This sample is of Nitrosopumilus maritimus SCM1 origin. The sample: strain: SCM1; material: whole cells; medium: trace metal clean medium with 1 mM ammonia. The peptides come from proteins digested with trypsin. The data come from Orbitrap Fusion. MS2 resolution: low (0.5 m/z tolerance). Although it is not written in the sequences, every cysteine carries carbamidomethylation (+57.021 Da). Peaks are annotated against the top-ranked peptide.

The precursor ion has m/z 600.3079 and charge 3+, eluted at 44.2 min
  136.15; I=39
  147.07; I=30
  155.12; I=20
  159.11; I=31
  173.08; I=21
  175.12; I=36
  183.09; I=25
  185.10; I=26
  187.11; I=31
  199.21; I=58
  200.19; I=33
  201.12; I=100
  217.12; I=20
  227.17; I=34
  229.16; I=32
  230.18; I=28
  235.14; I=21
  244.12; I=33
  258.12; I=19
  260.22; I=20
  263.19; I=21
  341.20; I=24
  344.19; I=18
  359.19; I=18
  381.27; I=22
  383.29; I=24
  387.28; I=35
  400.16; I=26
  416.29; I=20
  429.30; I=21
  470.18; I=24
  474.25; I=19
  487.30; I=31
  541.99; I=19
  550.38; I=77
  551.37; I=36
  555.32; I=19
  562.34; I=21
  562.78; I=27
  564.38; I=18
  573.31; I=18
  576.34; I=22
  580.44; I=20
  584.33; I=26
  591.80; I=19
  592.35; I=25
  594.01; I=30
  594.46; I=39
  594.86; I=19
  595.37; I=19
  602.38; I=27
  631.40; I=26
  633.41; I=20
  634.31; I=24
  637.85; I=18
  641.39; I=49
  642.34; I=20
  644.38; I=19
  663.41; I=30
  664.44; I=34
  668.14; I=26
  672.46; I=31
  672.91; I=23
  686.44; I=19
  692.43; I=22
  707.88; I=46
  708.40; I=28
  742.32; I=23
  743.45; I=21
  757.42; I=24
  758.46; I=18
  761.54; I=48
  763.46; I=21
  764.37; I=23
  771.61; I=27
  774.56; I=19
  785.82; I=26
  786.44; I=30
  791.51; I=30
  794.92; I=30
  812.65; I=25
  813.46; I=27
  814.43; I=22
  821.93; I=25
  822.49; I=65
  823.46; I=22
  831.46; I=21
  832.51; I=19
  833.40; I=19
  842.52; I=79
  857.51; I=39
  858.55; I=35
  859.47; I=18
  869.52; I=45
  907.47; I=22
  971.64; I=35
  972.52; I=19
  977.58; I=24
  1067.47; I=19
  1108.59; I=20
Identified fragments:
* 175.12 = y1 +R
* 387.28 = y3 +IV
* 550.38 = y4 +Y
* 663.41 = y5 +L
* 791.51 = y6 +Q
* 977.58 = y8 +AD
* 1108.59 = y9 +M
* 263.19 = b2 +VY
* 592.35 = b5 +EAE
* 822.49 = b7 +VM
* 763.46 = b13++
* 235.14 = a2
* 594.46 = precursor-H2O+++
* 136.15 = immonium Y
* 551.37 = y4 M+1
* 823.46 = b7 M+1
Best hit: VYEAEVMADQLYIVR
How sure: 90%
Also possible: none
Mods: none
Molecular formula: C81H127N19O25S
Cleavages seen: 10 of 14
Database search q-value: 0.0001
From protein: Uncharacterized protein (Nmar_0627, A9A394)
Position in protein: 256-270
Taxon: Nitrosopumilus maritimus
Precursor neutral mass: 1797.902 Da
Residues the ladder does not order: V1-Y2, E3-E5, A8-D9